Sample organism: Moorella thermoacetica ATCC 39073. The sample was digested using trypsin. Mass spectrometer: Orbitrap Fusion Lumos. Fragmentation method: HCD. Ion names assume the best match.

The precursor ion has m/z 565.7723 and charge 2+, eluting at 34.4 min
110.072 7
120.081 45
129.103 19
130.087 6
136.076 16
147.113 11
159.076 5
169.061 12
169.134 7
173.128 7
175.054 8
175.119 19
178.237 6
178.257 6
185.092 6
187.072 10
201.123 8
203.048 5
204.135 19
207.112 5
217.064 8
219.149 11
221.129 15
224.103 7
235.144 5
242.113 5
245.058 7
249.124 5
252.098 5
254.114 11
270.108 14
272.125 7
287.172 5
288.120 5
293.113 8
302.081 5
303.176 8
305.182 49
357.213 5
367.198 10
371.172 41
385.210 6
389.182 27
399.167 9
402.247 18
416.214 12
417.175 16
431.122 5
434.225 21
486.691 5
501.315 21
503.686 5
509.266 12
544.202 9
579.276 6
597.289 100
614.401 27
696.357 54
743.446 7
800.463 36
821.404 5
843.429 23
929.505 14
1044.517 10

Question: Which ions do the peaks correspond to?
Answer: y1 +K (147.113) | y2 +G (204.135) | y3 +T (305.182) | y4 +E (434.225) | y5 +Y (597.289) | y6 +V (696.357) | y7 +F (843.429) | b2 +EG (187.072) | b3 +T (288.120) | y1-H2O (129.103) | y1-NH3 (130.087) | y3-H2O (287.172) | y4-H2O (416.214) | y5-H2O (579.276) | b2-H2O (169.061) | b3-H2O (270.108) | b4-H2O (417.175) | a2 (159.076) | int. TF-CO (221.129) | int. TF (249.124) | int. YE (293.113) | immonium F (120.081) | immonium Y (136.076)

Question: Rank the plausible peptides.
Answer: EGTFVYETGK - 0.99

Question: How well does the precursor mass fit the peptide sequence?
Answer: m/z calculated: 565.7719. Resulting error: +0.8 ppm.